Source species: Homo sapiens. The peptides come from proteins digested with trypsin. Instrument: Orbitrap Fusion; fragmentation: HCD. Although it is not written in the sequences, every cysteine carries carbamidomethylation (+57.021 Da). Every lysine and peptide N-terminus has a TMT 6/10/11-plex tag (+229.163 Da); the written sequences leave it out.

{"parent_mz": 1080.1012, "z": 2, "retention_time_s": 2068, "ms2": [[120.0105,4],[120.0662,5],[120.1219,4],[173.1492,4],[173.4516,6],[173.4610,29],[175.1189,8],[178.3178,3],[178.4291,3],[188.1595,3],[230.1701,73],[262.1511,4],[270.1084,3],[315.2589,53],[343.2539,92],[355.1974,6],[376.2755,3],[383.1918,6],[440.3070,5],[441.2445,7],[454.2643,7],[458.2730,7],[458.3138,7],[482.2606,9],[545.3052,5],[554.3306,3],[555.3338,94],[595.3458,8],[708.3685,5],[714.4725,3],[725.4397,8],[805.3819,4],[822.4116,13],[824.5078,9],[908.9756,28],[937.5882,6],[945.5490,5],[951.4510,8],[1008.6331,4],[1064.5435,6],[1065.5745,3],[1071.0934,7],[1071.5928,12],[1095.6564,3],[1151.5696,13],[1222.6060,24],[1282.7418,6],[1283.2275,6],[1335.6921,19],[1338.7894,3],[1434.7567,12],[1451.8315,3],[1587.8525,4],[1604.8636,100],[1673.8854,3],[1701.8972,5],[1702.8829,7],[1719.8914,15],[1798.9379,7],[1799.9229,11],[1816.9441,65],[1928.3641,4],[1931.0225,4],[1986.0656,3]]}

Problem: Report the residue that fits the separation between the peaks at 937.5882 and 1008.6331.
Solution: Taking the difference yields 71.0449, in agreement with alanine (A), residue mass 71.0371.

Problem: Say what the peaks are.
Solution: 1604.8636 y15 | 555.3338 b3 | 343.2539 b1 | 230.1701 cleaved tag | 1816.9441 y17 | 315.2589 a1 | 908.9756 y17 2+ | 1222.6060 y11 | 1335.6921 y12 | 1719.8914 y16 | 1151.5696 y10 | 822.4116 y7 | 1071.5928 parent-NH3 2+ | 1434.7567 y13 | 1799.9229 y17-NH3 | 824.5078 b6 | 482.2606 internal-PN[+0.9840]GLV | 175.1189 y1 | 725.4397 b5 | 595.3458 internal-PN[+0.9840]GLVI | 951.4510 y8 | 441.2445 y4-NH3 | 458.2730 y4 | 1071.0934 parent-H2O 2+ | 1798.9379 y17-H2O | 937.5882 b7 | 383.1918 internal-PN[+0.9840]GL | 1064.5435 y9 | 708.3685 y6 | 440.3070 b2 | 545.3052 y5 | 1008.6331 b8 | 262.1511 y2 | 805.3819 y7-NH3 | 1451.8315 b12 | 1095.6564 b9 | 270.1084 internal-PN[+0.9840]G

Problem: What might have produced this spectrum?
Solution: {"LPN[+0.9840]GLVIASLENYSPVSR": "99%"}